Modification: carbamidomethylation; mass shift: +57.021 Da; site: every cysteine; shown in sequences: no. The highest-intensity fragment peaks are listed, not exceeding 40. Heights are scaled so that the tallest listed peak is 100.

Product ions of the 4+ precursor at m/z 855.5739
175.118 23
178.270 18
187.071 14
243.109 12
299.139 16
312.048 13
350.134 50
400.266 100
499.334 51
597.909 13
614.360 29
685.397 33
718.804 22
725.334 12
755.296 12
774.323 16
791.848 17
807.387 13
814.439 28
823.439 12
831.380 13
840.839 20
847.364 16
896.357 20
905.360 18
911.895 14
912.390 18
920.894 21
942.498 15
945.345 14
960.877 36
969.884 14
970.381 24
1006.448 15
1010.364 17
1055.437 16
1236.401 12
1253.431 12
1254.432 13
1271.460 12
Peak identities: 175.118: y1 | 187.071: b2 | 243.109: internal-NQ | 350.134: b3 | 400.266: y3 | 499.334: y4 | 614.360: y5 | 685.397: y6 | 718.804: y12-H3PO4 2+ | 755.296: b6 | 814.439: y7 | 840.839: y14-H3PO4 2+ | 905.360: y15-H3PO4 2+ | 942.498: y8 | 945.345: y15-H2O 2+ | 969.884: y16-H3PO4 2+ | 970.381: y16-H3PO4 2+ 13C | 1010.364: y16-NH3 2+ | 1253.431: b11-NH3 | 1254.432: b11-NH3 13C
ID: GEYYNQDNNDGLEEDES[+79.9663]ES[+79.9663]EQEADVPKR [high, 99%]
Elemental formula: C132H197N37O66P2
Theoretical neutral mass: 3418.2672 Da
Mass error: -0.2 ppm
Intensity explained: 62%
Bonds covered: 10 of 27
Residues the ladder does not order: G1-E2, Y4-Q6, D7-E20, P26-K27

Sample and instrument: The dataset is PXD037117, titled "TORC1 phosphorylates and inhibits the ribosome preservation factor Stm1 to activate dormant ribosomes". The study covers Saccharomyces cerevisiae and Homo sapiens. Recorded for this sample: extract: phosphopeptides (Fe(III)-IMAC enrichment). Recorded on Orbitrap Fusion Lumos.